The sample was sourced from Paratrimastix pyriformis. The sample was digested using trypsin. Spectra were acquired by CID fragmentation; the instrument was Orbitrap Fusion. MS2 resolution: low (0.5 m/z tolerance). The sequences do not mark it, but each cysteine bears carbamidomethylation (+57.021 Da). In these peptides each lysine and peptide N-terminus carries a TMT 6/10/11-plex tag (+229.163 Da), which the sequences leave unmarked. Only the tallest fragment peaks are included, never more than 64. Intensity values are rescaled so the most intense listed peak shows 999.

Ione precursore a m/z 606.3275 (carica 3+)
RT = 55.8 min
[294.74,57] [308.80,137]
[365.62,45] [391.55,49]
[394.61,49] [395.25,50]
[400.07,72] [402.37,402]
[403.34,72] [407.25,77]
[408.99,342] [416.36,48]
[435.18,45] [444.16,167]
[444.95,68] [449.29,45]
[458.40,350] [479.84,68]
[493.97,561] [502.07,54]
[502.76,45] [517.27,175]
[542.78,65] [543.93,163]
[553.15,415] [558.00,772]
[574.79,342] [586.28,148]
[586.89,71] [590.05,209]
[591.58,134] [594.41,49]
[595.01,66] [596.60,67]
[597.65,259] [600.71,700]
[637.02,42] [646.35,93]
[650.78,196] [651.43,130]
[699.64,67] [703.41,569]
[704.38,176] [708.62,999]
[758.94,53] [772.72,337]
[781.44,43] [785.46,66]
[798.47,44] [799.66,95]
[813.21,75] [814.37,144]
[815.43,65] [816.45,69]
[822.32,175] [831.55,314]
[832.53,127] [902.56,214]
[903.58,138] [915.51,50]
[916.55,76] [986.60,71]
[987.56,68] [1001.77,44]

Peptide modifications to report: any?
No, none to report.

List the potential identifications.
RTELSVAQGEDQVR 0.99

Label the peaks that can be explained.
708.62 = b11²⁺, 558.00 = b8²⁺, 600.71 = precursor-H2O³⁺, 703.41 = y6, 493.97 = b7²⁺, 402.37 = y3, 458.40 = b6²⁺, 408.99 = b5²⁺, 772.72 = b12²⁺, 831.55 = y7, 902.56 = y8, 650.78 = b10²⁺, 704.38 = y6 M+1, 517.27 = y4, 822.32 = b13²⁺, 586.28 = b9²⁺, 903.58 = y8 M+1, 308.80 = b3²⁺, 832.53 = y7 M+1, 646.35 = y5, 403.34 = y3 M+1, 986.60 = b7, 416.36 = y7²⁺